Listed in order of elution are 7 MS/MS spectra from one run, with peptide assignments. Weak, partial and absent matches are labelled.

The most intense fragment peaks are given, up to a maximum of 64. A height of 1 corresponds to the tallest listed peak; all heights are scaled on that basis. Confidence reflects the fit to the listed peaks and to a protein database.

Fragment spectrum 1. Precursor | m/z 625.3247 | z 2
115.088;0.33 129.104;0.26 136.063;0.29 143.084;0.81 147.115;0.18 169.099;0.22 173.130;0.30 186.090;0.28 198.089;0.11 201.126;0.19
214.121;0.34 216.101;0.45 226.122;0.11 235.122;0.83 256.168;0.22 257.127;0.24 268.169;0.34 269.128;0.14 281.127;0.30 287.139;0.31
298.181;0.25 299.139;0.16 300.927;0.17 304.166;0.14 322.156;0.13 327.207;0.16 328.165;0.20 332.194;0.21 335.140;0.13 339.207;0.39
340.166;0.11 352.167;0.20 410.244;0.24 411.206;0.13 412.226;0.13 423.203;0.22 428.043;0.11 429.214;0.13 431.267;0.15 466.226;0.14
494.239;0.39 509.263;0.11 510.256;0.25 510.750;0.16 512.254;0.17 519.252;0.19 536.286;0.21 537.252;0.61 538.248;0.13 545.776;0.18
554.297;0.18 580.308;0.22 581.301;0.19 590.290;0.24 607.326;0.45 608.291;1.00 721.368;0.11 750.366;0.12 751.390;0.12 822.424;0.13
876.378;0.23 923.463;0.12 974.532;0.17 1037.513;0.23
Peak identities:
y1: 147.115
y3: 332.194
y4: 431.267
y9: 974.532
y1-H2O: 129.104
y2-NH3: 201.126
Peptide: GAM[Oxidation]SQQTVVNAK
ID confidence: long shot

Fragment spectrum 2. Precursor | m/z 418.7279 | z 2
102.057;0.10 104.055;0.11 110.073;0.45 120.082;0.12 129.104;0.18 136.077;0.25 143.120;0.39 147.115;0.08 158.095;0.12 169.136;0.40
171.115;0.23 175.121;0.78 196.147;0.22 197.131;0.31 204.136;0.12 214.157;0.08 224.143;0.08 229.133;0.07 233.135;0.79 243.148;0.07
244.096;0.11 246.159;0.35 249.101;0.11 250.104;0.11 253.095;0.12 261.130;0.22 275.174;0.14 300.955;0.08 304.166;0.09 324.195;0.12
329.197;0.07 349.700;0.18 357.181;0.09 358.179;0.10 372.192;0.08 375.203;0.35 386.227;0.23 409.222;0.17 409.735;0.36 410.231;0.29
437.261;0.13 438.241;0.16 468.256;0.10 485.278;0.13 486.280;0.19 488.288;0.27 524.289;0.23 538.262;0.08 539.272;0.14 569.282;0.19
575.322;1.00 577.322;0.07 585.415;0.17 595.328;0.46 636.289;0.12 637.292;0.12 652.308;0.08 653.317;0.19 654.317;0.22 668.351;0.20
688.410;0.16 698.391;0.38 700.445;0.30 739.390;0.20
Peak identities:
y1: 175.121
y2: 304.166
y3: 375.203
y4: 488.288
y5: 575.322
y6: 688.410
b2: 261.130
y1-NH3: 158.095
y3-NH3: 358.179
b2-CH4SO: 197.131
a2: 233.135
p-CH4SO++: 386.227
p-H2O++: 409.222
imm(E): 102.057
imm(M): 104.055
Peptide: M[Oxidation]LSIAER selected as M+1
ID confidence: near certain
Mods: oxidation on M1
Molecular formula: C34H62N10O12S
Monoisotopic mass: 834.4269 Da

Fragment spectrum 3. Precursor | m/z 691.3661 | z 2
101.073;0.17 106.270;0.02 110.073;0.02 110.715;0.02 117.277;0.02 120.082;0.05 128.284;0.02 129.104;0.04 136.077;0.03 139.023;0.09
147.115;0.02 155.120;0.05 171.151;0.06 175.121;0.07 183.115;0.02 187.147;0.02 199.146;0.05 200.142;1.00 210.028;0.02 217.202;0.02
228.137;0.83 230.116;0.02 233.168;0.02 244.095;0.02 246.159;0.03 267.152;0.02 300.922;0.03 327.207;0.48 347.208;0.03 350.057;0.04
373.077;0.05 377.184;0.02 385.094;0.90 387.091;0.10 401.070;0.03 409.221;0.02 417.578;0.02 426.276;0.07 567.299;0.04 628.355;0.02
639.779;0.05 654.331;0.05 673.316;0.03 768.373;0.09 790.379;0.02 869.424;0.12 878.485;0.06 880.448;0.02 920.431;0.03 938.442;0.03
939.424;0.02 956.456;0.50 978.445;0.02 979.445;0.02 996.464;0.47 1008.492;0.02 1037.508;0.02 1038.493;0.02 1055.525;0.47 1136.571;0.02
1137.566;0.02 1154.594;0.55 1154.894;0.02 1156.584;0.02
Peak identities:
y1: 175.121
y2: 246.159
y3: 347.208
y5: 567.299
y6: 654.331
y7: 768.373
y8: 869.424
y9: 956.456
y10: 1055.525
y11: 1154.594
b2: 228.137
b3: 327.207
b4: 426.276
b11: 1136.571
y9-H2O: 938.442
y9-NH3: 939.424
y10-H2O: 1037.508
y10-NH3: 1038.493
y11-NH3: 1137.566
a1: 101.073
a2: 200.142
int(VV-CO): 171.151
int(VV): 199.146
imm(Y): 136.077
Peptide: [Carbamidomethyl]-AVVVSTNSGYTAR
ID confidence: likely

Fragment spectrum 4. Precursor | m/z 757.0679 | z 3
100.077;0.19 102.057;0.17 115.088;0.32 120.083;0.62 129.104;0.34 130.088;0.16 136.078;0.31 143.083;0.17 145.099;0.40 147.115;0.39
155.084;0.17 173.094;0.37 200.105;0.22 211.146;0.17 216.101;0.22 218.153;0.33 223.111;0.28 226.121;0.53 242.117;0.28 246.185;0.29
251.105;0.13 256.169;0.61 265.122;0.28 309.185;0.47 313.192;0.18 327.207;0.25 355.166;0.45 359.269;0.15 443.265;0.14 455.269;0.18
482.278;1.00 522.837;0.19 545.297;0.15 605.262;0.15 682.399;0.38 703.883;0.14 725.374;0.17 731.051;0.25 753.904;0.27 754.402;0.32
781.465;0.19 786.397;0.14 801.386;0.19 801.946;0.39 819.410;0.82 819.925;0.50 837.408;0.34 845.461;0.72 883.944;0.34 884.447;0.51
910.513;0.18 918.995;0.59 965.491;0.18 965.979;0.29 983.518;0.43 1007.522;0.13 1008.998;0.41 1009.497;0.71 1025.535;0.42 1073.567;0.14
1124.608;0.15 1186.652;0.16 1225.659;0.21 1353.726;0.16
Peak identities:
y1: 147.115
y4: 482.278
y6: 682.399
y7: 781.465
y8: 910.513
y9: 1025.535
y10: 1124.608
y11: 1225.659
y13: 1353.726
y15++: 786.397
b2: 143.083
b3: 256.169
b4: 327.207
b5: 455.269
y1-H2O: 129.104
y1-NH3: 130.088
y9-H2O: 1007.522
y15-CH4SO++: 754.402
a2: 115.088
int(IAQ): 313.192
imm(E): 102.057
Peptide: AAIAQLEAM[Oxidation]GATVDEVSLPHTK selected as M+1
ID confidence: near certain
Mods: oxidation on M9
Molecular formula: C97H162N26O34S
Monoisotopic mass: 2267.1467 Da

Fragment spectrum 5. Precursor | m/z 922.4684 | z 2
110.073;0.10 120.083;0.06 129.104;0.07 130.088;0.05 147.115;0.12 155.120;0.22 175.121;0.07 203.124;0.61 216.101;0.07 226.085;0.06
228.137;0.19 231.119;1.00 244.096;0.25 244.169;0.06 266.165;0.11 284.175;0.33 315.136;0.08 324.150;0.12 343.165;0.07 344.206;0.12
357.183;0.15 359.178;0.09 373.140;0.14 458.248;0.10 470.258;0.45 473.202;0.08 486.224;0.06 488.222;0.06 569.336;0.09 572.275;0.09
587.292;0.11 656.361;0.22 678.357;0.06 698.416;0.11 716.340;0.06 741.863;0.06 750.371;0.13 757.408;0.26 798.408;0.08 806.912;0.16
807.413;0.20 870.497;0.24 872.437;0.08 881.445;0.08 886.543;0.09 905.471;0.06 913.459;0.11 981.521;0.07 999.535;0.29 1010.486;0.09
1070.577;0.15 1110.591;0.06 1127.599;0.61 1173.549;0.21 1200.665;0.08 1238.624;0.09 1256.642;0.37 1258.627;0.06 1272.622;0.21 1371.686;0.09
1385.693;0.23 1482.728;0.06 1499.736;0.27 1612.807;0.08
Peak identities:
y1: 147.115
y2: 284.175
y3: 470.258
y5: 656.361
y6: 757.408
y7: 870.497
y8: 999.535
y9: 1070.577
y10: 1127.599
y11: 1256.642
y12: 1385.693
y13: 1499.736
y13++: 750.371
y14: 1612.807
y14++: 806.912
y15++: 872.437
b2: 231.119
b3: 344.206
b4: 458.248
b5: 587.292
b6: 716.340
y1-H2O: 129.104
y1-NH3: 130.088
y2-H2O: 266.165
y8-H2O: 981.521
y11-H2O: 1238.624
y13-NH3++: 741.863
a2: 203.124
p-NH3++: 913.459
int(NE-CO): 216.101
int(NE-H2O): 226.085
int(IN): 228.137
int(NE): 244.096
int(WH): 324.150
int(INE): 357.183
int(MIN): 359.178
int(NEE): 373.140
int(INEE): 486.224
int(MINE): 488.222
imm(H): 110.073
y14++ 13C: 807.413
Peptide: VMINEEGAELTSVWHK selected as M+1
ID confidence: near certain
Mods: none
Molecular formula: C81H127N21O26S
Monoisotopic mass: 1841.8982 Da

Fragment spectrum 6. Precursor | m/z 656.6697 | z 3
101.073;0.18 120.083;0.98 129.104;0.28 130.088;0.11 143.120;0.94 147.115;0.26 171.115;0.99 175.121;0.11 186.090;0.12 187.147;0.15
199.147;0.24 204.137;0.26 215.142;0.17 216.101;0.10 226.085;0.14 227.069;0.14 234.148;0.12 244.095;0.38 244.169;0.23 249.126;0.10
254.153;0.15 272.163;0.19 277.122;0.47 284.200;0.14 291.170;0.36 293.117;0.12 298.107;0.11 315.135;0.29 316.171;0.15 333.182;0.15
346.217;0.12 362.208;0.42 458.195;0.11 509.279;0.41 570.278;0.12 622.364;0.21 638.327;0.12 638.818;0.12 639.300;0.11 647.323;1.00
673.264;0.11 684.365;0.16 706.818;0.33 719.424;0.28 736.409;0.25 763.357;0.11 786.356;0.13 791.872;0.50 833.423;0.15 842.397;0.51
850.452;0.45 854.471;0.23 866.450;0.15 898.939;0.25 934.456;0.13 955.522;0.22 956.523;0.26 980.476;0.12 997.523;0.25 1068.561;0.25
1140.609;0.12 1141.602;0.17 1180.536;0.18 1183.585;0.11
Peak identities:
y1: 147.115
y2: 204.137
y3: 333.182
y10: 1180.536
y12++: 706.818
y13++: 763.357
y14++: 791.872
y15++: 842.397
y16++: 898.939
y17++: 934.456
b2: 171.115
b3: 284.200
y1-H2O: 129.104
y1-NH3: 130.088
a2: 143.120
int(LTG-H2O): 254.153
int(LTG): 272.163
int(AEN): 315.135
imm(F): 120.083
Peptide: VALTGLTMAENFRDDEGK selected as M+1
ID confidence: near certain
Mods: none
Molecular formula: C83H135N23O30S
Monoisotopic mass: 1965.9466 Da

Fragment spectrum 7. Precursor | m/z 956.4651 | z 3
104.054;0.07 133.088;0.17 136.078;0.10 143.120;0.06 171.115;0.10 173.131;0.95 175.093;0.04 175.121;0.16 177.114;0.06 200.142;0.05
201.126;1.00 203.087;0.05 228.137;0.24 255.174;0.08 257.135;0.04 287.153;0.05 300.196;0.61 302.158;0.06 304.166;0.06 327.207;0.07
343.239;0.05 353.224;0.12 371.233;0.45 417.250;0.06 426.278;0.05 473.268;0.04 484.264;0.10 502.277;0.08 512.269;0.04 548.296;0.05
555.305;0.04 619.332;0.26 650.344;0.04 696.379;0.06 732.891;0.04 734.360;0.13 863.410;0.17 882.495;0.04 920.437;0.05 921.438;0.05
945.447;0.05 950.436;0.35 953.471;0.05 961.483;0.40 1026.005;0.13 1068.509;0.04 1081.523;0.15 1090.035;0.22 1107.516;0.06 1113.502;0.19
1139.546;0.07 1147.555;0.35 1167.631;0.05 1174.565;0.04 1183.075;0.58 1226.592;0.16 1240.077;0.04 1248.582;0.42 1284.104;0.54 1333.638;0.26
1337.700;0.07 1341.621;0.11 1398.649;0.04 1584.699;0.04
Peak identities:
y1: 175.121
y2: 304.166
y3: 417.250
y4: 548.296
y5: 619.332
y6: 734.360
y7: 863.410
y8: 950.436
y9: 1113.502
y10: 1226.592
y11: 1341.621
y16++: 961.483
y17++: 1026.005
y18++: 1090.035
y19++: 1147.555
y20++: 1183.075
y21++: 1248.582
y22++: 1284.104
y23++: 1333.638
b2: 201.126
b3: 300.196
b4: 371.233
b5: 502.277
b9: 945.447
y18-NH3++: 1081.523
y20-NH3++: 1174.565
y21-NH3++: 1240.077
b4-H2O: 353.224
b5-H2O: 484.264
b6-H2O: 555.305
a2: 173.131
a4: 343.239
int(VA-CO): 143.120
int(VA): 171.115
int(AM-CO): 175.093
int(AM): 203.087
int(VAM): 302.158
int(PVRVED): 696.379
imm(M): 104.054
imm(Y): 136.078
Peptide: SIVAMADQEPVRVEDLYSEDAMLER selected as M+1
ID confidence: near certain
Mods: none
Molecular formula: C121H196N32O44S2
Monoisotopic mass: 2865.3525 Da

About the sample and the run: Conditions of this sample: material: bacterial cells; medium: meat simulation medium; time: exponential growth phase. The peptides result from digestion with trypsin. Acquisition details: instrument Q Exactive HF-X, fragmentation HCD.